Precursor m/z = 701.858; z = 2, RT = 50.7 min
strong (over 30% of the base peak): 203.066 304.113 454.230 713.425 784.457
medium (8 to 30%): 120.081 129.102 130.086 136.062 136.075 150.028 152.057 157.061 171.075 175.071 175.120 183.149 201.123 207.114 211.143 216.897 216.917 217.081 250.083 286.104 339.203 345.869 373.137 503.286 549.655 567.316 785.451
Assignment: SDTSDLAPLQDLK - probable, 90%
Modified residues: none
Formula: C59H99N15O24
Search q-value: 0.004
Order not shown by the fragments: S1-D2, S4-L6, P8-L9, Q10-K13
Interpreted peaks:
- 129.10: y1-18
- 130.09: y1-17
- 175.07: a2
- 203.07: b2
- 286.10: b3-18
- 304.11: b3
- 339.20: int(PLQ)
- 373.14: b4-18
- 454.23: int(PLQD)
- 503.29: y4
- 567.32: int(PLQDL)
- 713.43: y6
- 784.46: y7

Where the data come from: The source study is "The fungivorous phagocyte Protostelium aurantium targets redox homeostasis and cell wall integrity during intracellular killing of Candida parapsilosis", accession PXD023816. Species listed for the study: Lodderomyces parapsilosis and Planoprotostelium fungivorum. Experimental condition: material: amoeba trophozoite cytoplasmic granules; medium: 2 mM phosphate buffer with Candida parapsilosis as food; extract: 2% acetic acid extract of membrane pellet, 10 kDa concentrated. Digested with trypsin. The spectra were recorded on Q Exactive HF.